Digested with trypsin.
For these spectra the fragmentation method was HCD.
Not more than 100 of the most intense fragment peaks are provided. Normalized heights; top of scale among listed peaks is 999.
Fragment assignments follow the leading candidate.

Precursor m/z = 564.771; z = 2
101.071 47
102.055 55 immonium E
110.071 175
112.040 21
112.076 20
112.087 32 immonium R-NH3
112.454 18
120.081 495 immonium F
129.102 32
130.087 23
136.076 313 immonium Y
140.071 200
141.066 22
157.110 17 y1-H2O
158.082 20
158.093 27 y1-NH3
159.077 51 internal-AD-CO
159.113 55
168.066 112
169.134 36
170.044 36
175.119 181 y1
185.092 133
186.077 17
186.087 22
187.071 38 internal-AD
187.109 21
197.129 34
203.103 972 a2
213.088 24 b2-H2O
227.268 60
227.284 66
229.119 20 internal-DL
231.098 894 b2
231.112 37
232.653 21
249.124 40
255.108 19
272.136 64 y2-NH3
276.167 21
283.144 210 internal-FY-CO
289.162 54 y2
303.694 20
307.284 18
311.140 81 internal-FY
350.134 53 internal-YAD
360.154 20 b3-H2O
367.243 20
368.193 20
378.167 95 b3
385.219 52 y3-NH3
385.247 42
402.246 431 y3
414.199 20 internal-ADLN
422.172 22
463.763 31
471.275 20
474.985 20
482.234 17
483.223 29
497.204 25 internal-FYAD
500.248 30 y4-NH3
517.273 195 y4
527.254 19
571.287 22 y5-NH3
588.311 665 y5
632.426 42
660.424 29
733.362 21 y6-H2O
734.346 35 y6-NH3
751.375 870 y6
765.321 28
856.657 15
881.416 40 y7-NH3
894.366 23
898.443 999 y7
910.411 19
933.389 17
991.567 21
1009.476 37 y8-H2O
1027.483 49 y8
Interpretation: TEFYADLNR (0.99)
Matched intensity: 80%; Backbone bonds with an ion: 8 of 8; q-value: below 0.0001